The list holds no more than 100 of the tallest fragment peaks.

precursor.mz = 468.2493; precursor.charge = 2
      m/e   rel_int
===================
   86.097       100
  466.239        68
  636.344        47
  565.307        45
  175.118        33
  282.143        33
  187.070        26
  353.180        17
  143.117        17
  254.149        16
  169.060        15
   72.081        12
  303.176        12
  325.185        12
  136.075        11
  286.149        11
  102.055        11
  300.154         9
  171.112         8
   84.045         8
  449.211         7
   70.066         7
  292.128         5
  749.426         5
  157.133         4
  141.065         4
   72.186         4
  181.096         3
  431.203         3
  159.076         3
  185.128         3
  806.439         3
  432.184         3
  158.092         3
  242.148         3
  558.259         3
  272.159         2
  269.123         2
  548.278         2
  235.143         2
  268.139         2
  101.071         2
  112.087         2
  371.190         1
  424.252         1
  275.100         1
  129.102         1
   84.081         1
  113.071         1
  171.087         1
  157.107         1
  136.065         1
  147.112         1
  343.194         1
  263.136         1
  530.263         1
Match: EGLAVYQR (0.99)
Modifications: none; Molecular formula: C41H66N12O13; Matched intensity: 88%; Cleavages seen: 6 of 7; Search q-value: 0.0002; Source protein: Response regulator, CheY like (NITMOv2_2436, A0A0K2GDA1); Residues: 36-43
Annotated peaks: 175.118 y1 | 303.176 y2 | 466.239 y3 | 565.307 y4 | 636.344 y5 | 749.426 y6 | 187.070 b2 | 300.154 b3 | 371.190 b4 | 157.107 y1-H2O | 158.092 y1-NH3 | 286.149 y2-NH3 | 449.211 y3-NH3 | 548.278 y4-NH3 | 169.060 b2-H2O | 282.143 b3-H2O | 353.180 b4-H2O | 102.055 a1 | 159.076 a2 | 272.159 a3 | 343.194 a4 | 143.117 GL-CO internal | 157.133 LA-CO internal | 171.112 GL internal | 185.128 LA internal | 235.143 VY-CO internal | 242.148 GLA internal | 263.136 VY internal | 292.128 YQ internal | 72.081 imm(V) | 84.045 imm(E-H2O) | 86.097 imm(L/I) | 101.071 imm(Q) | 112.087 imm(R-NH3) | 136.075 imm(Y)

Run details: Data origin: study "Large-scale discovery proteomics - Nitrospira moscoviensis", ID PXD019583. Taxonomy: Nitrospira moscoviensis. Conditions of this sample: run type: fraction series; strain: M-1; genome: NZ_CP011801.1; material: cells; medium: NOB mineral salts medium with nitrite; setting: membrane bioreactor, steady state; extract: soluble protein fraction, high pH reversed-phase fractionated; fraction: high pH fraction 2. Digestion enzyme: trypsin. Acquisition was done on Q Exactive.